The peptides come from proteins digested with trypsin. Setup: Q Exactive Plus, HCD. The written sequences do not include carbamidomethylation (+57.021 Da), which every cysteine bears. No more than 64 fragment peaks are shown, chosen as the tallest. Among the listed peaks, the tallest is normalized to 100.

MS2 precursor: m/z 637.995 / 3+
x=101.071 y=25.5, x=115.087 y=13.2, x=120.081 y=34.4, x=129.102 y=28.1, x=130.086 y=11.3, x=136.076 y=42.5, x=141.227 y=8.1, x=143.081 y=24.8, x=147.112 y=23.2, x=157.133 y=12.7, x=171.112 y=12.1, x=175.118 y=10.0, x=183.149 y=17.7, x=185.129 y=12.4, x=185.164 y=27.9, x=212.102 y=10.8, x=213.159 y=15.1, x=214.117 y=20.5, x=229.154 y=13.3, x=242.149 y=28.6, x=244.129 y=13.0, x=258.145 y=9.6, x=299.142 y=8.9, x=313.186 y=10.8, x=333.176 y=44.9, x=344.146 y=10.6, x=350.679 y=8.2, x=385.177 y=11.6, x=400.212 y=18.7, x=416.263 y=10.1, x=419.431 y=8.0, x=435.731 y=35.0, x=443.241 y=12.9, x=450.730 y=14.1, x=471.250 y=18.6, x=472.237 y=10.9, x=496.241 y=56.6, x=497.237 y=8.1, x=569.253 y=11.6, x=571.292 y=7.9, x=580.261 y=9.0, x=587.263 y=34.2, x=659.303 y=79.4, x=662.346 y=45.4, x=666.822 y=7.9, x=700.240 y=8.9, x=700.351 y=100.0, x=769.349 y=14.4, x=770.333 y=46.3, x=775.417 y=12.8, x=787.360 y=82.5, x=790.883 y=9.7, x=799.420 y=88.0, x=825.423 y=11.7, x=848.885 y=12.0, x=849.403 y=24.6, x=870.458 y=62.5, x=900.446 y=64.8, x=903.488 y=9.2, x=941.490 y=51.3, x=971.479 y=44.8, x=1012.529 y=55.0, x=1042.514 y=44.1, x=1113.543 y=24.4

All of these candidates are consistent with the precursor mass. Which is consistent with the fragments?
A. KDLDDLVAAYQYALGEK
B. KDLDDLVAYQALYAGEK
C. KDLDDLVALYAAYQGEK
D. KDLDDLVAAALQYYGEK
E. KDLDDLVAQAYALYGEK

D, i.e. KDLDDLVAAALQYYGEK. Compare the matched b and y ions: 16 for A, 13 for B, 13 for C, 22 for D and 14 for E.

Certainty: 99%
Assigned peaks:
ion	m/z
y1+	147.112
y3+	333.176
y4+	496.241
y5+	659.303
y6+	787.360
y7+	900.446
y7++	450.730
y8+	971.479
y9+	1042.514
y10+	1113.543
b2+	244.129
b4+	472.237
b5+	587.263
b6+	700.351
b6++	350.679
b7+	799.420
b7++	400.212
b8+	870.458
b8++	435.731
b9+	941.490
b9++	471.250
b10+	1012.529
y1-H2O+	129.102
y1-NH3+	130.086
y2-H2O+	258.145
y6-H2O+	769.349
y6-NH3+	770.333
y6-H2O++	385.177
b5-H2O+	569.253
int. AA-CO	115.087
int. AA	143.081
int. AL-CO	157.133
int. VA	171.112
int. AL	185.129
int. LV-CO	185.164
int. LV	213.159
int. AAA	214.117
int. LQ	242.149
int. ALQ	313.186
int. DLD	344.146
immonium Q	101.071
immonium Y	136.076